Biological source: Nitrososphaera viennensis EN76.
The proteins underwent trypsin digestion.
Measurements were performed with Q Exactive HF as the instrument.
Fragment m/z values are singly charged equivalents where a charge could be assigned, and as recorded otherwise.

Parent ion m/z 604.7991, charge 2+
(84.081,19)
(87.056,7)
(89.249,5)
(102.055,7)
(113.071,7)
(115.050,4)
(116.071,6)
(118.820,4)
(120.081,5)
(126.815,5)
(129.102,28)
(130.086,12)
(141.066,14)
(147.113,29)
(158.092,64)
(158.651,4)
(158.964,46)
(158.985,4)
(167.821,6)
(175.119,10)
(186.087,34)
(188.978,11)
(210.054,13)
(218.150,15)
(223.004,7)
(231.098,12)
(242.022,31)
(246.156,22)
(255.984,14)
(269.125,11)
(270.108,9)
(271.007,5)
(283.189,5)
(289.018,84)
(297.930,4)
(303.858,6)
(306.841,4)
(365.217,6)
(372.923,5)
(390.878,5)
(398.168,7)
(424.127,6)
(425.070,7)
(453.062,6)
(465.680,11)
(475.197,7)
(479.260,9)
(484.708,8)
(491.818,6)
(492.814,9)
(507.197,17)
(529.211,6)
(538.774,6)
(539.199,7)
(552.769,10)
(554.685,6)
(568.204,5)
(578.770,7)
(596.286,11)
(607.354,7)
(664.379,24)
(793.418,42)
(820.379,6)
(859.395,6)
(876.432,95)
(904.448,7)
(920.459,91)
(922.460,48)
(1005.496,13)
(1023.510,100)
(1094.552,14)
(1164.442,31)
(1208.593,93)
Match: NATEEGKNFAK (prob. 99%)
Formula: C51H81N15O19 | Precursor error: +0.3 ppm | Explained intensity: 48% | Protein: Uncharacterized protein (NVIE_020110, A0A060HL89) | Protein's organism: Nitrososphaera viennensis | Observed mass: 1207.584 Da | Order not fixed by the main ion series: none
Annotation: {"147.113": "y1", "218.150": "y2", "365.217": "y3", "479.260": "y4", "607.354": "y5", "664.379": "y6", "793.418": "y7", "922.460": "y8", "1023.510": "y9", "1094.552": "y10", "186.087": "b2", "129.102": "y1-H2O", "130.086": "y1-NH3", "904.448": "y8-H2O", "1005.496": "y9-H2O", "538.774": "y10-H2O++", "269.125": "b3-H2O", "270.108": "b3-NH3", "398.168": "b4-H2O", "87.056": "a1", "158.092": "a2", "596.286": "precursor-NH3++", "1208.593": "precursor", "84.081": "K-NH3 immonium", "102.055": "E immonium", "120.081": "F immonium"}